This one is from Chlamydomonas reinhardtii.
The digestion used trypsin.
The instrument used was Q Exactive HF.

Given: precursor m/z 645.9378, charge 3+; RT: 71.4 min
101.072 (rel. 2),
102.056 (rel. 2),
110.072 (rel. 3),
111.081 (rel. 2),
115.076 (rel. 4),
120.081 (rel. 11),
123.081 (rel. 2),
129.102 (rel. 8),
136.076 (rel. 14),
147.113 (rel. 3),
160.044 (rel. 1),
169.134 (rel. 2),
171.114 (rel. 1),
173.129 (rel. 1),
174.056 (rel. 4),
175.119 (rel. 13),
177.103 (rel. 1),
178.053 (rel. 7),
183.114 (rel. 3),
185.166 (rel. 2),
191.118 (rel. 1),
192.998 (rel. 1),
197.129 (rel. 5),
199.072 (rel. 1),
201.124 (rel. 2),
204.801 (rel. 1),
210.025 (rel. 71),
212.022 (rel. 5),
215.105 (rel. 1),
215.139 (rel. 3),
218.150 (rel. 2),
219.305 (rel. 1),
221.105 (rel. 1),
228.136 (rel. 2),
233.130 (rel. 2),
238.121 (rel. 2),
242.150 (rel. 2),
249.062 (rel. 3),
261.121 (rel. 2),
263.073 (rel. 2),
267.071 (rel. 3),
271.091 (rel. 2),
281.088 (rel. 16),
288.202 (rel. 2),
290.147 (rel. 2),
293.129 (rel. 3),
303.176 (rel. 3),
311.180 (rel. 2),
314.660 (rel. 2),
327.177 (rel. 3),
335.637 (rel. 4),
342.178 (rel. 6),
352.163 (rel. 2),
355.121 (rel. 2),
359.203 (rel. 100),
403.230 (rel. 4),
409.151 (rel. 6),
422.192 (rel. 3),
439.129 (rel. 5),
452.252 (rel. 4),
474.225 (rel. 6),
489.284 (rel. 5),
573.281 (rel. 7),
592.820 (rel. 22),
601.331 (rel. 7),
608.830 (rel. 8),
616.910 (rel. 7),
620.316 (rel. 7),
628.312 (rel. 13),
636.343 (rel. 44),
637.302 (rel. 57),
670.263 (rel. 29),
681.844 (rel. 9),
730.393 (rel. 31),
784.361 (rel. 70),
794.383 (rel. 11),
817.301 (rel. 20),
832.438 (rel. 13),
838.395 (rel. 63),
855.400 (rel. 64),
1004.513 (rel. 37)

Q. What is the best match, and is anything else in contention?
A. C(cam)GHTVDM(ox)YTAFYDPSR
Chance of being right: 99%
Next best: n/a

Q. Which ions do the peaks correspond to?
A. y1 175.119, y3 359.203, y4 474.225, y5 637.302, y6 784.361, y7 855.400, b3 355.121, b6 670.263, b6++ 335.637, b7 817.301, b7++ 409.151, y3-NH3 342.178, internal-TV-CO 173.129, internal-TV-H2O 183.114, internal-TV 201.124, internal-VD 215.105, H immonium 110.072, F immonium 120.081, Y immonium 136.076

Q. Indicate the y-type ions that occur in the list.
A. y1, y3, y4, y5, y6 and y7.